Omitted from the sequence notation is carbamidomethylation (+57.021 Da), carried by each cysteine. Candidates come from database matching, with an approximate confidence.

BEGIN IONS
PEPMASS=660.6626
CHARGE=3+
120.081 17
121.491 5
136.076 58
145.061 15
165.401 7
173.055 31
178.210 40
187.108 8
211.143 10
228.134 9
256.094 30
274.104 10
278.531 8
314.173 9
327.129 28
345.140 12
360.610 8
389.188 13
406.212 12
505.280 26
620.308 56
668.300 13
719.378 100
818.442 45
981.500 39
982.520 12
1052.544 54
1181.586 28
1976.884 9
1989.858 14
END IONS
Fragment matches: y3 +QMK = 406.21, y4 +V = 505.28, y5 +D = 620.31, y6 +V = 719.38, y7 +V = 818.44, y8 +Y = 981.50, y9 +A = 1052.54, y10 +E = 1181.59, b1 +(+43.01)-E = 173.06, b2 +T = 274.10, b3 +A = 345.14, y3-NH3 = 389.19, b2-H2O = 256.09, b3-H2O = 327.13, b6-H2O = 668.30, a1 = 145.06, int. LN = 228.13, int. LEA = 314.17, imm Y = 136.08
Possible sequences:
1. (+43.01)-ETALNNLEAYVVDVQMK (highly likely)
Modified residues: carbamylation on the N-terminus; Molecular formula: C85H138N22O30S; Bond coverage: 11 of 16; Precursor neutral mass: 1978.966 Da

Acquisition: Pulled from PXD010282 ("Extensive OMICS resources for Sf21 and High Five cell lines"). Organisms in this study: Spodoptera frugiperda and Trichoplusia ni. Conditions of this sample: strain: High Five; material: cells; extract: tryptic peptides, high pH reversed-phase prefractionated; method: MaxQuant Andromeda peak list, HCD FTMS. The digest was prepared with trypsin. Multiply charged fragments may be listed at their singly charged m/z, since the data were charge-deconvoluted.